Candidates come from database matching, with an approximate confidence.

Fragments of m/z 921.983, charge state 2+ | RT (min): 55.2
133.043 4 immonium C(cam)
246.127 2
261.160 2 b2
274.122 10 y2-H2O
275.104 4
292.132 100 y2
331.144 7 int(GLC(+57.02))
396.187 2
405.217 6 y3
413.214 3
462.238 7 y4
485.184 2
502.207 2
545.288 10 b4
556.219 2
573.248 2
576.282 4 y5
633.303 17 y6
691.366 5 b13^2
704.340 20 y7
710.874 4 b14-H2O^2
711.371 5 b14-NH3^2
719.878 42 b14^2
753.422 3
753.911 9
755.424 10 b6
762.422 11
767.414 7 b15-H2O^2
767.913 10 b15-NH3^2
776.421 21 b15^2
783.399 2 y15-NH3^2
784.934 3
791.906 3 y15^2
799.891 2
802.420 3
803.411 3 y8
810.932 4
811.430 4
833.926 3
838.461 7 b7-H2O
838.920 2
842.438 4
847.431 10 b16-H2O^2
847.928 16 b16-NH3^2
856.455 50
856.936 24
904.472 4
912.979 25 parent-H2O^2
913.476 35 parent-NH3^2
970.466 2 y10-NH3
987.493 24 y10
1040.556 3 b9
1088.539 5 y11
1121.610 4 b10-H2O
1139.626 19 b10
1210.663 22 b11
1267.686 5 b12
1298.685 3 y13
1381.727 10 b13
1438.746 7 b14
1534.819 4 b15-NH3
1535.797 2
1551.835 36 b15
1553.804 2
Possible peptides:
1) LFFHPLTPSVAGNGLC(+57.02)L: 99%
Chemical formula: C86H131N21O22S
Monoisotopic mass: 1841.9498 Da
Share of listed intensity explained: 78%
Cleavages seen: 11 of 16
Observed mass: 1841.951 Da
Order not shown by the fragments: L1-F2, F3-H4, P5-L6, P8-S9, C16-L17

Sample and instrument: Conditions of this sample: run type: standard. Dissociation method: HCD. The peptides are synthetic standards.